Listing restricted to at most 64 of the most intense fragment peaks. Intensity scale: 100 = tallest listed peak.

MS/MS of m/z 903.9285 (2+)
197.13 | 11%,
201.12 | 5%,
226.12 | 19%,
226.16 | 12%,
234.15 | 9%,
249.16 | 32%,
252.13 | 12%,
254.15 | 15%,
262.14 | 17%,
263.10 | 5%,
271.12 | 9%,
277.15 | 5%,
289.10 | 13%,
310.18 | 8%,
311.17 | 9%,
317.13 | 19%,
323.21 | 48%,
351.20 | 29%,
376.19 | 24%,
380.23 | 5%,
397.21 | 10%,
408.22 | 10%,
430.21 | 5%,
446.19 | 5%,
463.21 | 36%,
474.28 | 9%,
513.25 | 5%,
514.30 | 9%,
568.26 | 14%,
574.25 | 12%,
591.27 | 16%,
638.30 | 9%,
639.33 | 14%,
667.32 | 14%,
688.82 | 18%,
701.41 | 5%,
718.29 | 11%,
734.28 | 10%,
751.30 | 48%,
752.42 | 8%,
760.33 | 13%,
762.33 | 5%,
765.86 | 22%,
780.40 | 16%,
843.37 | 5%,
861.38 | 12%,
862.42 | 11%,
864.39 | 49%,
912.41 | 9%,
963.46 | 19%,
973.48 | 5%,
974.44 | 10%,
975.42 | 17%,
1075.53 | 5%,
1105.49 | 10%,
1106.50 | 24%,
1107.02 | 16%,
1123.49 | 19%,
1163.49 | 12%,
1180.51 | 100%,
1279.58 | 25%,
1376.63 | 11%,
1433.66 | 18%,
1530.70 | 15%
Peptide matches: {"IYPGPVGC[Carbamidomethyl]VLC[Carbamidomethyl]QSNDK": 0.99}
Modified residues: carbamidomethylation on C8 and carbamidomethylation on C11
Calculated monoisotopic mass: 1805.8440 Da
Precursor error: -0.9 ppm
Share of listed intensity explained: 65%
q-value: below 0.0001
Protein: Coatomer subunit alpha (LMXM_33_4310, E9B5M6)
Residues: 439-454
Neutral mass: 1805.842 Da
Order not fixed by the main ion series: I1-Y2, D15-K16
Peak labels:
197.13 | 11% [int. PV],
201.12 | 5% [n/a],
226.12 | 19% [n/a],
226.16 | 12% [n/a],
234.15 | 9% [n/a],
249.16 | 32% [a2],
252.13 | 12% [int. PGP],
254.15 | 15% [int. GPV],
262.14 | 17% [y2],
263.10 | 5% [n/a],
271.12 | 9% [n/a],
277.15 | 5% [b2],
289.10 | 13% [int. C[Carbamidomethyl]Q],
310.18 | 8% [n/a],
311.17 | 9% [int. GPVG],
317.13 | 19% [int. VGC[Carbamidomethyl]],
323.21 | 48% [n/a],
351.20 | 29% [int. PGPV],
376.19 | 24% [y3],
380.23 | 5% [n/a],
397.21 | 10% [n/a],
408.22 | 10% [int. PGPVG],
430.21 | 5% [int. GC[Carbamidomethyl]VL],
446.19 | 5% [y4-17],
463.21 | 36% [y4],
474.28 | 9% [n/a],
513.25 | 5% [int. PVGC[Carbamidomethyl]V],
514.30 | 9% [n/a],
568.26 | 14% [int. PGPVGC[Carbamidomethyl]],
574.25 | 12% [y5-17],
591.27 | 16% [y5],
638.30 | 9% [n/a],
639.33 | 14% [n/a],
667.32 | 14% [n/a],
688.82 | 18% [y12^2],
701.41 | 5% [n/a],
718.29 | 11% [n/a],
734.28 | 10% [y6-17],
751.30 | 48% [y6],
752.42 | 8% [n/a],
760.33 | 13% [n/a],
762.33 | 5% [n/a],
765.86 | 22% [y14^2],
780.40 | 16% [n/a],
843.37 | 5% [n/a],
861.38 | 12% [n/a],
862.42 | 11% [n/a],
864.39 | 49% [y7],
912.41 | 9% [n/a],
963.46 | 19% [y8],
973.48 | 5% [n/a],
974.44 | 10% [n/a],
975.42 | 17% [n/a],
1075.53 | 5% [n/a],
1105.49 | 10% [y9-18],
1106.50 | 24% [n/a],
1107.02 | 16% [n/a],
1123.49 | 19% [y9],
1163.49 | 12% [y10-17],
1180.51 | 100% [y10],
1279.58 | 25% [y11],
1376.63 | 11% [y12],
1433.66 | 18% [y13],
1530.70 | 15% [y14]

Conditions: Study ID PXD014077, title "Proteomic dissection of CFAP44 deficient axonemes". The sample was prepared from Leishmania mexicana MHOM/GT/2001/U1103. Sample conditions: strain: MHOM/GT/2001/U1103 Cas9 T7; material: flagellar skeletons (axonemes) of promastigotes; genotype: parental (Cas9 T7); extract: detergent- and salt-insoluble flagellar skeleton fraction. Peptides were produced with trypsin as the protease. Instrument used: Q Exactive. Fragmentation used: HCD.